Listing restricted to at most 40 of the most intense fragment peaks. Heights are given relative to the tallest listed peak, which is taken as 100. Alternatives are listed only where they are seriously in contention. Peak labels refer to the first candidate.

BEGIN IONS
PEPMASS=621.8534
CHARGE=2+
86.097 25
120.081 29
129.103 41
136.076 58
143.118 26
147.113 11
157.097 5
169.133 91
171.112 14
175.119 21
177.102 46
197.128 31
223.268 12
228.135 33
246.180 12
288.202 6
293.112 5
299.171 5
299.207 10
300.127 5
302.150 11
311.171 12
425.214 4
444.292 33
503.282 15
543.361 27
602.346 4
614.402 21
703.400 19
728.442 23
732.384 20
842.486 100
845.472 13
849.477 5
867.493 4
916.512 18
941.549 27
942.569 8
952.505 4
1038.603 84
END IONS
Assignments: 175.119 [y1 +R] | 288.202 [y2 +L] | 444.292 [y4 +GV] | 543.361 [y5 +V] | 614.402 [y6 +A] | 728.442 [y7 +N] | 842.486 [y8 +N] | 941.549 [y9 +V] | 1038.603 [y10 +P] | 302.150 [b3 +GFP] | 177.102 [a2] | 129.103 [int. VG-28] | 143.118 [int. AV-28] | 157.097 [int. VG] | 169.133 [int. PV-28] | 171.112 [int. AV] | 197.128 [int. PV] | 228.135 [int. AVG] | 300.127 [int. NNA] | 311.171 [int. PVN] | 425.214 [int. PVNN] | 86.097 [imm(L/I)] | 120.081 [imm(F)]
Candidate: GFPVNNAVGVLR
Match confidence: confident
Close rivals: n/a
Modified residues: none | Matched intensity: 76% | Bond coverage: 9 of 11 | From protein: Coatomer subunit delta (BJF96_g4551, A0A2J8EXR8) | Position in protein: 358-369 | Taxon: Verticillium dahliae | Stretches of unproven order: G1-F2, G9-V10

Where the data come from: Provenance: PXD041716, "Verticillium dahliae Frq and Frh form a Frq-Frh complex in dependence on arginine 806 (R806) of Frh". Taxonomy: Verticillium dahliae JR2. The study tests whether the clock proteins Frq and Frh of the plant pathogenic fungus Verticillium dahliae form a complex, and whether this depends on arginine 806 of Frh. GFP pull-downs from strains expressing Frh-GFP or Frh(R806H)-GFP were compared with a wild-type control carrying free GFP, in three biological replicates. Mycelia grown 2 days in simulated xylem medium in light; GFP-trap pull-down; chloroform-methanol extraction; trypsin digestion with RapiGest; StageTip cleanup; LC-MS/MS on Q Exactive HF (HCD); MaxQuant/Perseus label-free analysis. Experimental condition: strain: JR2; material: mycelium; medium: simulated xylem medium; time: 2 days; extract: GFP pull-down eluate. For digestion, trypsin was used. The peptides were measured on Q Exactive HF. Charge deconvolution was applied to those fragments whose charge was readable.